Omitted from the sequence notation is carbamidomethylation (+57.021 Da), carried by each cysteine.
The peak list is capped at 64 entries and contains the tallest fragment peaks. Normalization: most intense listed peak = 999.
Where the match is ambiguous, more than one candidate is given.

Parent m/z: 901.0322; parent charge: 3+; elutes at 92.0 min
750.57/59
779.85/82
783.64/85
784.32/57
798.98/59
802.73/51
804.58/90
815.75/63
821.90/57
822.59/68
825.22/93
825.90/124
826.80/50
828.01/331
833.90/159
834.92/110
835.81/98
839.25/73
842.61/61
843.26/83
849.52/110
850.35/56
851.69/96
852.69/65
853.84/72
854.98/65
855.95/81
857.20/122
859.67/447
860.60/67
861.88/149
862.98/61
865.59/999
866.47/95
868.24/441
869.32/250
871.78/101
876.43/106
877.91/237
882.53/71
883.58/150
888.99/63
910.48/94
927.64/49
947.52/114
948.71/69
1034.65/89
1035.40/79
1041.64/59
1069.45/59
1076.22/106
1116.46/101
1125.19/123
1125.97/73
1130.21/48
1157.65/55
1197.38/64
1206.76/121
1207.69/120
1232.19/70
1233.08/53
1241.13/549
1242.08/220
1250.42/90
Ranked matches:
1. DKEET(ph)EGNESSEATS(ph)PVNAIYSLA, probability 0.15
2. DKEETEGNES(ph)SEATS(ph)PVNAIYSLA, probability 0.15
3. DKEETEGNESS(ph)EATS(ph)PVNAIYSLA, probability 0.15
4. DKEET(ph)EGNES(ph)SEATSPVNAIYSLA, probability 0.10
5. other, probability 0.45
Neutral mass: 2700.075 Da
Peaks accounted for, taking the likeliest candidate: parent-H3PO4+++ (868.24) | b15++ (877.91) | y9 (947.52) | y9 M+1 (948.71) | b20-H3PO4++ (1076.22) | b20++ (1125.19) | b21-H3PO4++ (1157.65) | b21++ (1206.76) | b22-H2O++ (1241.13)

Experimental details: Biological source: Mus musculus. Conditions of this sample: material: hippocampus; time: 9 months of age; extract: TiO2-enriched phosphopeptides. Enzyme used for proteolysis: trypsin. Instrument used: LTQ Orbitrap Elite. Fragmentation used: CID. Fragment m/z values are accurate only to about 0.5.